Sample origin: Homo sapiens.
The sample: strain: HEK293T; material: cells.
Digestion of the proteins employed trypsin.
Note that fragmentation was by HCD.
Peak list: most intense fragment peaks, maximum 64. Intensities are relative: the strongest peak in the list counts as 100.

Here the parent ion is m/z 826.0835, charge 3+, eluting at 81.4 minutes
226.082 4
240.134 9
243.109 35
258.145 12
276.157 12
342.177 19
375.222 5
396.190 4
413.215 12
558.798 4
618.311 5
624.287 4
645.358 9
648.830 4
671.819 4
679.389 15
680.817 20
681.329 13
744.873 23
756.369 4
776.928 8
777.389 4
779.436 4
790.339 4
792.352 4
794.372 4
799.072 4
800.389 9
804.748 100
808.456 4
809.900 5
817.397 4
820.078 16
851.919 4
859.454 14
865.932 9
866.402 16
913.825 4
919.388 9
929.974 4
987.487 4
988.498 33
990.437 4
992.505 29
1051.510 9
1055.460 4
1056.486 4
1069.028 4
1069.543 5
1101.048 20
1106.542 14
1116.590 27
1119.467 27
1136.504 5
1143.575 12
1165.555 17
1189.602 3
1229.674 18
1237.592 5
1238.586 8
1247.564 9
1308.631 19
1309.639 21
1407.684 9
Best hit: VREM(+15.99)EEEAEKLKELQNEVEK, confident, 99%
Elemental formula: C103H174N28O40S | Theoretical neutral mass: 2475.2163 Da | Protein match: Polyadenylate-binding protein 2 (PABPN1, Q86U42) | Protein positions: 126-145
Peak assignments:
226.082 4 ?
240.134 9 ?
243.109 35 QN internal
258.145 12 y2-H2O
276.157 12 y2
342.177 19 ?
375.222 5 y3
396.190 4 ?
413.215 12 ?
558.798 4 y9^2
618.311 5 y5
624.287 4 b10^2
645.358 9 ?
648.830 4 ?
671.819 4 b11-H2O^2
679.389 15 y11^2
680.817 20 b11^2
681.329 13 ?
744.873 23 b12^2
756.369 4 ?
776.928 8 ?
777.389 4 ?
779.436 4 y13^2
790.339 4 b6
792.352 4 ?
794.372 4 ?
799.072 4 ?
800.389 9 b13-H2O^2
804.748 100 p-CH4SO^3
808.456 4 ?
809.900 5 ?
817.397 4 ?
820.078 16 p-H2O^3
851.919 4 ?
859.454 14 y7
865.932 9 b14^2
866.402 16 ?
913.825 4 ?
919.388 9 b7
929.974 4 b15^2
987.487 4 ?
988.498 33 y8
990.437 4 b8
992.505 29 ?
1051.510 9 b17^2
1055.460 4 ?
1056.486 4 ?
1069.028 4 ?
1069.543 5 ?
1101.048 20 b18^2
1106.542 14 ?
1116.590 27 y9
1119.467 27 b9
1136.504 5 ?
1143.575 12 ?
1165.555 17 b19^2
1189.602 3 ?
1229.674 18 y10
1237.592 5 ?
1238.586 8 ?
1247.564 9 b10
1308.631 19 ?
1309.639 21 ?
1407.684 9 ?